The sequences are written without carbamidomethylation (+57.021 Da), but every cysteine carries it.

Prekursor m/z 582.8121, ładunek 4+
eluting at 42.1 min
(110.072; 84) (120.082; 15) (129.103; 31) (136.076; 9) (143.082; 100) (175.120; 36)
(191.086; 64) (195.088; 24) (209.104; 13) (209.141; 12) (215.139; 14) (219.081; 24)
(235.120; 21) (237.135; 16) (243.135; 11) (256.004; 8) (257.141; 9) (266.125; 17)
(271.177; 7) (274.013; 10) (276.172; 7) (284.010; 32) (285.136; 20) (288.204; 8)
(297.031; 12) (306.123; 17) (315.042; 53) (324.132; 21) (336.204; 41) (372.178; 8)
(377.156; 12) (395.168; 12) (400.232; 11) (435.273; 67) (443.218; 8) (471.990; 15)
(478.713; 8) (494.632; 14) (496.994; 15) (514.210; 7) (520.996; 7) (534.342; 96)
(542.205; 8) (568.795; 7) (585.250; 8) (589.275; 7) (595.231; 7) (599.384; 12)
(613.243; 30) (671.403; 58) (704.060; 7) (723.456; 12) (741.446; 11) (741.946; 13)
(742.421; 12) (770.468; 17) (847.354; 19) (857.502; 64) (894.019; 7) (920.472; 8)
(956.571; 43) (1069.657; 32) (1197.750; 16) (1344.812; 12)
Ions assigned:
175.120 y1 +R
288.204 y2 +I
435.273 y3 +F
534.342 y4 +V
671.403 y5 +H
336.204 y5++
770.468 y6 +V
857.502 y7 +S
956.571 y8 +V
1069.657 y9 +L
1197.750 y10 +K
599.384 y10++
1344.812 y11 +F
741.446 y12++ +H
494.632 y12+++
894.019 y15++ +APH
704.060 y18+++ +EGH
219.081 b2 +SM
542.205 b5 +EGH
613.243 b6 +A
847.354 b8 +PH
271.177 y2-NH3
595.231 b6-H2O
191.086 a2
514.210 a5
585.250 a6
195.088 internal-GH
209.104 internal-HA
209.141 internal-VH-CO
235.120 internal-PH
237.135 internal-VH
257.141 internal-HF-CO
266.125 internal-GHA
276.172 internal-FK
285.136 internal-HF
306.123 internal-EGH-H2O
324.132 internal-EGH
372.178 internal-PHH
395.168 internal-EGHA
443.218 internal-HAPH
110.072 Imm-H
120.082 Imm-F
741.946 y12++ iso1
Peptide candidates:
* SMEGHAPHHFKLVSVHVFIR	near certain
Intensity explained: 72%; Cleavages seen: 15 of 19; Protein match: 2-phosphoxylose phosphatase 1 (PXYLP1, Q8TE99); Organism: Homo sapiens; Observed mass: 2327.219 Da; Order not fixed by the main ion series: S1-M2, E3-H5, P7-H8

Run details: This sample is of Homo sapiens origin. enzyme=trypsin. Precursors were fragmented using HCD.